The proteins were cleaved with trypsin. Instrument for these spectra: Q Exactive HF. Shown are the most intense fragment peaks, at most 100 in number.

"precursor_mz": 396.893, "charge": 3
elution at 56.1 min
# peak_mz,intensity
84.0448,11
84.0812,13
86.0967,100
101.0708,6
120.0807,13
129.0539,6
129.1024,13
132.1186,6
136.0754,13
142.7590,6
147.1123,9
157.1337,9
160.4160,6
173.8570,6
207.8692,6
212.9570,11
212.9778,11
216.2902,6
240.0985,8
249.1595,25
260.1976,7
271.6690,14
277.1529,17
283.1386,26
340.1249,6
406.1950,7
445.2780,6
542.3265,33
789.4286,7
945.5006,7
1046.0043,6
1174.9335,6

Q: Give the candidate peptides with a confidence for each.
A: YLEQLPGQLK
Conf.: confident

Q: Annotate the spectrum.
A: 84.0448: imm E-H2O, 84.0812: imm K-NH3, 86.0967: imm L/I, 101.0708: imm Q, 129.1024: y1-H2O, 136.0754: imm Y, 147.1123: y1, 249.1595: a2, 260.1976: y2, 271.6690: y5++, 277.1529: b2, 283.1386: PGQ internal, 406.1950: b3, 445.2780: y4, 542.3265: y5

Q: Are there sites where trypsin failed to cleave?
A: Zero missed sites.

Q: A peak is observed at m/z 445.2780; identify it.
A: The signal at m/z 445.2780 is annotated y4: the last 4 residues (GQLK), charge 1+.

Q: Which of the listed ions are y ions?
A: y1, y2, y4 and y5.

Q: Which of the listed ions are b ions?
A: b2 and b3.